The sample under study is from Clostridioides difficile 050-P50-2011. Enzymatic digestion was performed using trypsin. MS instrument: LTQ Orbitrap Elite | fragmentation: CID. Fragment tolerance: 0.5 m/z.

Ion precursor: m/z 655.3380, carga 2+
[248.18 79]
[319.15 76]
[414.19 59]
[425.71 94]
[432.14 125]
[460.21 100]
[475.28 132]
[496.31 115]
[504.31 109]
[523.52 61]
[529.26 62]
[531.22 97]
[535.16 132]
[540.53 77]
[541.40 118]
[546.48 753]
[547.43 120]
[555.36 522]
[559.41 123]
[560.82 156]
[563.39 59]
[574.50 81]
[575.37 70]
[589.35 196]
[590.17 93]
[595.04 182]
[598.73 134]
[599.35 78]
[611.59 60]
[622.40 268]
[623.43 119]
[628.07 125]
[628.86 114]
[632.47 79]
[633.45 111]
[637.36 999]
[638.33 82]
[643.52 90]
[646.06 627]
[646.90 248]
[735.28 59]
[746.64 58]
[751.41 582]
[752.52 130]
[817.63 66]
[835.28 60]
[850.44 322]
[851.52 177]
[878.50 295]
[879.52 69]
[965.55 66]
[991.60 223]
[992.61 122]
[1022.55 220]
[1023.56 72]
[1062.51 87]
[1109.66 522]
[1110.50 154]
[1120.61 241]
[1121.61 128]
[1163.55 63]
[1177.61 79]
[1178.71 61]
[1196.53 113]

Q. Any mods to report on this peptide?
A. Nope.

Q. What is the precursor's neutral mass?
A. 1308.661 Da, where the mass equals 2 times (m/z − 1.00728).

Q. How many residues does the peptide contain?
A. 12 residues.

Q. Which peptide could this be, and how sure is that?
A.
* LSSGDVEFNITK [99%]

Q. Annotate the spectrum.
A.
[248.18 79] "y2"
[319.15 76] "?"
[414.19 59] "?"
[425.71 94] "y7++"
[432.14 125] "a5"
[460.21 100] "b5"
[475.28 132] "y4"
[496.31 115] "?"
[504.31 109] "?"
[523.52 61] "?"
[529.26 62] "?"
[531.22 97] "?"
[535.16 132] "?"
[540.53 77] "?"
[541.40 118] "?"
[546.48 753] "y10-H2O++"
[547.43 120] "?"
[555.36 522] "y10++"
[559.41 123] "b6"
[560.82 156] "?"
[563.39 59] "?"
[574.50 81] "?"
[575.37 70] "?"
[589.35 196] "?"
[590.17 93] "?"
[595.04 182] "?"
[598.73 134] "y11++"
[599.35 78] "?"
[611.59 60] "?"
[622.40 268] "y5"
[623.43 119] "y5 13C"
[628.07 125] "?"
[628.86 114] "?"
[632.47 79] "?"
[633.45 111] "?"
[637.36 999] "?"
[638.33 82] "?"
[643.52 90] "?"
[646.06 627] "precursor-H2O++"
[646.90 248] "?"
[735.28 59] "?"
[746.64 58] "?"
[751.41 582] "y6"
[752.52 130] "y6 13C"
[817.63 66] "?"
[835.28 60] "b8"
[850.44 322] "y7"
[851.52 177] "y7 13C"
[878.50 295] "?"
[879.52 69] "?"
[965.55 66] "y8"
[991.60 223] "?"
[992.61 122] "?"
[1022.55 220] "y9"
[1023.56 72] "y9 13C"
[1062.51 87] "b10"
[1109.66 522] "y10"
[1110.50 154] "y10 13C"
[1120.61 241] "?"
[1121.61 128] "?"
[1163.55 63] "b11"
[1177.61 79] "?"
[1178.71 61] "?"
[1196.53 113] "y11"

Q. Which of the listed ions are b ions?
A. b5, b6, b8, b10 and b11.

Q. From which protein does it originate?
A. histidine kinase (walK_2, A0AB74R630), residues 372 to 383 (not unique: other genes encoding it, 5).

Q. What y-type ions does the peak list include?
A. y2, y4, y5, y6, y7, y8, y9, y10 and y11.

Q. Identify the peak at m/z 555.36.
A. At m/z 555.36 the ion is y10++, which denotes the last 10 residues (SGDVEFNITK), charge 2+.